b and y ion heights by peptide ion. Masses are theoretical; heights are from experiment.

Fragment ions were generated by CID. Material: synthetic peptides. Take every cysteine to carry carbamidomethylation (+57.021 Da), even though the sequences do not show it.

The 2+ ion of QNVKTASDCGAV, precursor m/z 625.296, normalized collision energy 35
243.1088;3 [b2]
246.1448;2 [y3]
342.1772;12 [b3]
406.1755;12 [y4]
470.2722;3 [b4]
502.7269;6 [b9^2]
504.2449;5 [y10^2]
521.2025;11 [y5]
531.2377;14 [b10^2]
561.2664;2 [y11^2]
566.7562;100 [b11^2]
571.3198;3 [b5]
608.2344;31 [y6]
642.3569;9 [b6]
679.2715;5 [y7]
729.3890;6 [b7]
780.3193;15 [y8]
844.4159;12 [b8]
908.4142;12 [y9]
1004.4466;11 [b9]
1007.4826;9 [y10]
1132.5051;2 [b11]

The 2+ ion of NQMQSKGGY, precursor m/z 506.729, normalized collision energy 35
182.0812;14 [y1]
239.1026;5 [y2]
243.1088;52 [b2]
296.1241;7 [y3]
374.1493;26 [b3]
385.6787;8 [y7^2]
387.6818;2 [b7^2]
416.1925;11 [b8^2]
424.2191;14 [y4]
449.7080;10 [y8^2]
511.2511;5 [y5]
589.2399;6 [b5]
639.3097;37 [y6]
717.3348;8 [b6]
770.3502;100 [y7]
774.3563;7 [b7]
831.3777;15 [b8]

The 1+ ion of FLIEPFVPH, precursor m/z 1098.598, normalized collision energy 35
352.1979;2 [y3]
503.2864;9 [b4]
596.3191;27 [y5]
600.3392;3 [b5]
725.3617;3 [y6]
747.4076;9 [b6]
838.4457;2 [y7]
846.4760;100 [b7]
943.5287;2 [b8]

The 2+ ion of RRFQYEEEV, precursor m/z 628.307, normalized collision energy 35
247.1288;2 [y2]
294.6719;3 [b4^2]
313.2095;5 [b2]
376.1714;8 [y3]
440.7249;79 [b6^2]
460.2779;3 [b3]
505.2140;100 [y4]
569.7675;84 [b8^2]
588.3365;4 [b4]
668.2773;2 [y5]
751.3998;1 [b5]
880.4424;1 [b6]
1099.5055;3 [y8]

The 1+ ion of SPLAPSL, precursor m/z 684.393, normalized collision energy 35
219.1339;4 [y2]
298.1761;20 [b3]
316.1867;100 [y3]
369.2133;82 [b4]
387.2238;20 [y4]
466.2660;6 [b5]
500.3079;2 [y5]
553.2980;22 [b6]
597.3607;2 [y6]

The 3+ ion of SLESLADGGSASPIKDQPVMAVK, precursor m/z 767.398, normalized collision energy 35
330.1660;3 [b3]
417.1980;2 [b4]
448.2588;2 [y4]
508.2839;4 [y9^2]
530.2820;6 [b5]
601.3192;7 [b6]
613.3523;11 [y11^2]
644.3800;10 [y6]
656.8683;14 [y12^2]
692.3868;7 [y13^2]
707.3646;3 [b15^2]
716.3461;8 [b7]
735.9029;9 [y14^2]
772.4386;1 [y7]
773.3676;1 [b8]
792.9243;22 [y16^2]
828.9074;8 [b17^2]
830.3890;3 [b9]
850.4378;41 [y17^2]
877.4338;4 [b18^2]
885.9564;100 [y18^2]
887.4655;28 [y8]
917.4211;2 [b10]
926.9680;1 [b19^2]
942.4984;15 [y19^2]
986.0144;48 [y20^2]
988.4582;5 [b11]
992.4882;2 [b20^2]
1015.5605;2 [y9]
1028.0068;3 [b21^2]
1050.5358;56 [y21^2]
1075.4902;3 [b12]
1077.5410;6 [b22^2]
1285.6271;1 [b14]

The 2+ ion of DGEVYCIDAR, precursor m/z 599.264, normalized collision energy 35
173.0557;2 [b2]
246.1561;8 [y2]
302.0983;33 [b3]
361.1830;16 [y3]
399.1842;3 [y6^2]
401.1667;39 [b4]
448.7184;5 [y7^2]
474.2671;12 [y4]
513.2397;5 [y8^2]
541.7504;4 [y9^2]
564.2300;20 [b5]
634.2977;36 [y5]
724.2607;12 [b6]
797.3610;100 [y6]
837.3447;10 [b7]
896.4294;31 [y7]
952.3717;7 [b8]
1023.4088;2 [b9]

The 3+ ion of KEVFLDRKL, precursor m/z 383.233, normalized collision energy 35
208.6526;100 [y3^2]
396.2423;13 [y6^2]
445.7766;33 [y7^2]
504.2816;13 [b4]
508.7980;67 [b8^2]
510.2979;93 [y8^2]
531.3250;27 [y4]
644.4090;7 [y5]
732.3926;20 [b6]

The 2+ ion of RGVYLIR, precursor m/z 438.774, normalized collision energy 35
175.1190;94 [y1]
214.1299;1 [b2]
282.6788;2 [y4^2]
288.2030;8 [y2]
295.1765;2 [b5^2]
313.1983;8 [b3]
332.2130;2 [y5^2]
351.7185;3 [b6^2]
360.7238;3 [y6^2]
401.2871;13 [y3]
476.2616;18 [b4]
564.3504;24 [y4]
589.3456;83 [b5]
663.4188;12 [y5]
702.4297;100 [b6]
720.4403;55 [y6]

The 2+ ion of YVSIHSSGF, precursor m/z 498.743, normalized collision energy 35
166.0863;5 [y1]
223.1077;3 [y2]
263.1390;28 [b2]
350.1711;2 [b3]
367.6770;2 [y7^2]
397.1718;3 [y4]
416.2034;4 [b8^2]
417.2112;2 [y8^2]
463.2551;1 [b4]
534.2307;5 [y5]
600.3140;3 [b5]
647.3148;4 [y6]
687.3461;2 [b6]
734.3468;100 [y7]
774.3781;4 [b7]
831.3995;7 [b8]
833.4152;3 [y8]

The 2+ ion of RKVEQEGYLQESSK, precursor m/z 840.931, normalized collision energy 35
285.2033;3 [b2]
321.1768;35 [y3]
384.2718;10 [b3]
414.2221;10 [b7^2]
450.2195;30 [y4]
495.7538;3 [b8^2]
513.3143;43 [b4]
552.2958;2 [b9^2]
578.2780;25 [y5]
584.7776;2 [y10^2]
616.3251;15 [b10^2]
641.3729;23 [b5]
649.2990;3 [y11^2]
680.8464;37 [b11^2]
691.3621;43 [y6]
724.3624;27 [b12^2]
762.8807;5 [y13^2]
767.8784;33 [b13^2]
770.4155;90 [b6]
827.4370;17 [b7]
854.4254;8 [y7]
911.4469;67 [y8]
990.5003;65 [b8]
1040.4895;15 [y9]
1103.5844;100 [b9]
1168.5481;23 [y10]
1231.6429;80 [b10]
1297.5907;13 [y11]
1360.6855;98 [b11]
1396.6591;12 [y12]
1447.7175;18 [b12]
1524.7540;10 [y13]
1534.7496;7 [b13]

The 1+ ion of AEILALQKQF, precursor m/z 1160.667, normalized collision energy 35
422.2398;6 [y3]
427.2551;3 [b4]
498.2922;28 [b5]
550.2984;8 [y4]
611.3763;27 [b6]
663.3824;9 [y5]
734.4196;11 [y6]
739.4349;23 [b7]
847.5036;7 [y7]
867.5298;11 [b8]
960.5877;14 [y8]
995.5884;100 [b9]

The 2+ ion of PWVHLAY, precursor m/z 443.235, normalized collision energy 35
182.0812;19 [y1]
253.1183;15 [y2]
260.6370;4 [b4^2]
284.1393;8 [b2]
317.1790;61 [b5^2]
352.6976;100 [b6^2]
366.2024;3 [y3]
383.2078;3 [b3]
503.2613;3 [y4]
520.2667;27 [b4]
602.3297;11 [y5]
633.3508;21 [b5]
704.3879;22 [b6]
788.4090;4 [y6]